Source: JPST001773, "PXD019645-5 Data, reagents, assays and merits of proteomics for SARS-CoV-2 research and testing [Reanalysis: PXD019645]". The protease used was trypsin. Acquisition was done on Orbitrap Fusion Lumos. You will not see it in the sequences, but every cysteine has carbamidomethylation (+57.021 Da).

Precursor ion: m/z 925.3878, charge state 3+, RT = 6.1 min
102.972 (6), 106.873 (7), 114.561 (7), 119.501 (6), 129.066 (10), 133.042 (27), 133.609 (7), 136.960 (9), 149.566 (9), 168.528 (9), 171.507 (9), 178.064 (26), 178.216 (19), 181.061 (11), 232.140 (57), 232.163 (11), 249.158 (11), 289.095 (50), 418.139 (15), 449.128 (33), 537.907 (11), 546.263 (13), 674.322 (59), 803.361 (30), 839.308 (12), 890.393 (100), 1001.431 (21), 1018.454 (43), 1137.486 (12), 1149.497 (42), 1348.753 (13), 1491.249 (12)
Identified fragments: 232.140 = y2 +GR, 546.263 = y5 +QAD, 674.322 = y7 +GA, 803.361 = y8 +E, 890.393 = y9 +S, 1018.454 = y10 +Q, 1149.497 = y11 +M, 289.095 = b2 +CQ, 449.128 = b3 +C, 1137.486 = b10, 1001.431 = y10-NH3, 133.042 = a1, 129.066 = internal GA, 418.139 = internal CEQ
Match: CQCPVGHQGLACEQMQSEGAQADGR [fairly high]
Modified residues: only the fixed ones
Elemental formula: C107H172N38O41S4
Matched intensity: 72%
Bonds covered: 10 of 24
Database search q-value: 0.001
Neutral mass: 2773.142 Da
Order not shown by the fragments: C1-Q2, P4-L10, A11-Q14, G19-A20, Q21-D23, G24-R25